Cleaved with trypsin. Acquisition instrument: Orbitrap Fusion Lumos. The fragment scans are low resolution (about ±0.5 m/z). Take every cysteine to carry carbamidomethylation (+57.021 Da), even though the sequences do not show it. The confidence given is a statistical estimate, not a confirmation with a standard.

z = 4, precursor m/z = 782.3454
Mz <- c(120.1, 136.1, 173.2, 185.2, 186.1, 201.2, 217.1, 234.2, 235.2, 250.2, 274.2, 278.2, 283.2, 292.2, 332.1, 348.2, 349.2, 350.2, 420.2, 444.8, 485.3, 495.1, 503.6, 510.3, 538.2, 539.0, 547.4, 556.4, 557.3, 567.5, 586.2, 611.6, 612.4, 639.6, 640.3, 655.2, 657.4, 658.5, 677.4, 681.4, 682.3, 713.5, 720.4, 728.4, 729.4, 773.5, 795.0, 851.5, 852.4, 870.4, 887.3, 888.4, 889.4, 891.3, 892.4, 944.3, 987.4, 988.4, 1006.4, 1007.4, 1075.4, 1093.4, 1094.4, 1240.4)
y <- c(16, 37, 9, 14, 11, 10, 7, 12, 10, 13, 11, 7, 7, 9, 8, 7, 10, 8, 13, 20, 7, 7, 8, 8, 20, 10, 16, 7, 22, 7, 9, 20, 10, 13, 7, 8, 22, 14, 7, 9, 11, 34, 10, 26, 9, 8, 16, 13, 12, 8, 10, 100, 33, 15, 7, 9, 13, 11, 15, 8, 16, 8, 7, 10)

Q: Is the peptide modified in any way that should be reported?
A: Yes, namely oxidation on M11 and oxidation on M19.

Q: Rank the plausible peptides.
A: AFEHTAAYDSM(+15.99)IANYFGSM(+15.99)VPAYHGESK [almost certain]

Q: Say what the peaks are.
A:
- 120.1: F immonium
- 136.1: Y immonium
- 217.1: y2-NH3
- 234.2: y2
- 348.2: b3
- 420.2: y4
- 444.8: y8^2
- 485.3: b4
- 503.6: b9^2
- 547.4: b10^2
- 557.3: y5
- 586.2: b5
- 657.4: b6
- 677.4: b12^2
- 720.4: y6
- 728.4: b7
- 729.4: b7 M+1
- 795.0: y14^2
- 851.5: b15^2
- 870.4: y8-H2O
- 887.3: y16^2
- 888.4: y8
- 889.4: y8 M+1
- 891.3: b8
- 892.4: b8 M+1
- 944.3: y17^2 or b17-H2O^2
- 987.4: y9
- 1006.4: b9
- 1007.4: b9 M+1
- 1075.4: b10-H2O
- 1093.4: b10
- 1094.4: b10 M+1
- 1240.4: b11

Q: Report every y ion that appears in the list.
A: y2, y4, y5, y6, y8, y9, y14 and y16.

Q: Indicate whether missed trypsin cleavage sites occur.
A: No missed sites.